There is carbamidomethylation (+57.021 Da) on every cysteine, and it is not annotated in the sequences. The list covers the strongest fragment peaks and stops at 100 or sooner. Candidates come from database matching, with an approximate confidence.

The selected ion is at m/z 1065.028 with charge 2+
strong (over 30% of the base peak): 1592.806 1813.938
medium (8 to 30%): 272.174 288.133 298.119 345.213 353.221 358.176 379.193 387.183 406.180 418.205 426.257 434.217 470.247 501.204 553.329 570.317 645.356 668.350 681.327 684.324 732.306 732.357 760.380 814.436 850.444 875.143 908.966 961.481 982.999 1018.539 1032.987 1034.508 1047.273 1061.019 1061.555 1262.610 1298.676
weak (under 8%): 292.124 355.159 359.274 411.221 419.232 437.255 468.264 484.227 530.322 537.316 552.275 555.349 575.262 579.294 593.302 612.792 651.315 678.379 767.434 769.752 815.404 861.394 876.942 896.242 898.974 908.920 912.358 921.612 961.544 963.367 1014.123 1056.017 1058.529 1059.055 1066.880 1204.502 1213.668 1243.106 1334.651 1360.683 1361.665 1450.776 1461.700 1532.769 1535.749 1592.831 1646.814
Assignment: WQ[+0.9840]PAIATVDSYVISYTGEK (35%)
Measured neutral mass: 2128.041 Da
Fragment assignments: 288.133 = a2, 298.119 = b2-H2O, 353.221 = internal-PAIA, 434.217 = y4, 484.227 = b4, 579.294 = b5-H2O, 651.315 = b6-NH3, 668.350 = b6, 684.324 = y6, 814.436 = y15-H2O++, 850.444 = b8-H2O, 898.974 = y17-NH3++, 1056.017 = prec-H2O++, 1360.683 = y12, 1461.700 = y13, 1532.769 = b14, 1813.938 = y17

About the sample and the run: Sample species: Homo sapiens. Protein cleavage by trypsin. Measurements were performed with timsTOF Pro as the instrument. Peaks come from MaxQuant's processed lists, in which most multiply charged fragments are given as 1+.